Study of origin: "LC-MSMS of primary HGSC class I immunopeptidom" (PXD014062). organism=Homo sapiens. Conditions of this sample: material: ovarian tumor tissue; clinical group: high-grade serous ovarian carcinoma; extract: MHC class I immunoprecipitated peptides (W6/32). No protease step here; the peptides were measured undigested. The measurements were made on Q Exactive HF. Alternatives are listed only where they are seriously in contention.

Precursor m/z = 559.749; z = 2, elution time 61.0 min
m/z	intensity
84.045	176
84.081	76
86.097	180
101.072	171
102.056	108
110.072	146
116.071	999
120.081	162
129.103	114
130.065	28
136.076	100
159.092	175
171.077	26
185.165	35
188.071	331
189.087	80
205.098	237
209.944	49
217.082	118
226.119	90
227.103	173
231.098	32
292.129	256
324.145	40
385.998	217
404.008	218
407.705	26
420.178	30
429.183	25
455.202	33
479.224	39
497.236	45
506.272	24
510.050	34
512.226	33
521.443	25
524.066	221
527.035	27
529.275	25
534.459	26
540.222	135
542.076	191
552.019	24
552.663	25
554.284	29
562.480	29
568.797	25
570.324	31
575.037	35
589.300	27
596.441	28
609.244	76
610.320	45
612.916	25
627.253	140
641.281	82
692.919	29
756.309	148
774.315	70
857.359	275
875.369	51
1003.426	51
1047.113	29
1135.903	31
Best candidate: SEWHSFTQP (99%)
Modified residues: none
Molecular formula: C51H67N13O16
Explained intensity: 52%
Cleavages seen: 6 of 8
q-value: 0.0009
Observed mass: 1117.483 Da
Residues whose order the peaks leave open: S1-E2, W3-H4
Ion assignments: 116.071 -> y1; 857.359 -> b7-H2O; 84.045 -> imm. E-H2O; 159.092 -> imm. W; 227.103 -> y2-NH3; 101.072 -> imm. Q; 120.081 -> imm. F; 756.309 -> b6-H2O; 110.072 -> imm. H; 627.253 -> b5; 540.222 -> b4; 217.082 -> b2; 102.056 -> imm. E; 226.119 -> y2-H2O; 189.087 -> a2; 609.244 -> b5-H2O; 774.315 -> b6; 1003.426 -> b8; 875.369 -> b7; 324.145 -> int. WH; 512.226 -> a4; 429.183 -> b7-H2O++